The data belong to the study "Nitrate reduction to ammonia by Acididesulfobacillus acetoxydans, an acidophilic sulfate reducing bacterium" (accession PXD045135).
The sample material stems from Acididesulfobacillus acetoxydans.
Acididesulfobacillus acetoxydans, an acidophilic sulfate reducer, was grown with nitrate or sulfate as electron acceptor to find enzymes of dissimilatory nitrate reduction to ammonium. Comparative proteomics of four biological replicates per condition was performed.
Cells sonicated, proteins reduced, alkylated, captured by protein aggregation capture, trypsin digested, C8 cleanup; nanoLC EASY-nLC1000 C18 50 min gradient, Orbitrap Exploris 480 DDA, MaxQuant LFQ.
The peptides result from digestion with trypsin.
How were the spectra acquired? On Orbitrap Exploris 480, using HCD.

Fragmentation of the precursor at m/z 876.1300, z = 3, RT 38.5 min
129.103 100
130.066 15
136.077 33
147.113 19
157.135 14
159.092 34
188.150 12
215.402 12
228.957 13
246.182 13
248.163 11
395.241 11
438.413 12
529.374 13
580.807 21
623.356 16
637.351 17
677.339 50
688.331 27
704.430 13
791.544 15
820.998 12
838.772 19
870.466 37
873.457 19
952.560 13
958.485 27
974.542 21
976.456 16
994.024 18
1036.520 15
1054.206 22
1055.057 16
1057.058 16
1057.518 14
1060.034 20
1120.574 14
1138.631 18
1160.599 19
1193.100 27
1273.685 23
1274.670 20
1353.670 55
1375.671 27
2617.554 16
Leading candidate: IKGTNPDLIWLPGYYNDDGLIVK + a sodium ion in place of a proton (+21.982 Da) (site open) (prob. 40%)
Neutral mass: 2625.368 Da
Assignments: y1 at 147.113, y2 at 246.182, y5 at 529.374, y8 at 873.457, y9 at 1036.520, y12 at 1353.670, y12 2+ at 677.339, y21 2+ at 1193.100, b9 at 974.542, b10 at 1160.599, b10 2+ at 580.807, b11 at 1273.685, b11 2+ at 637.351, y1-H2O at 129.103, Imm-Y at 136.077, Imm-W at 159.092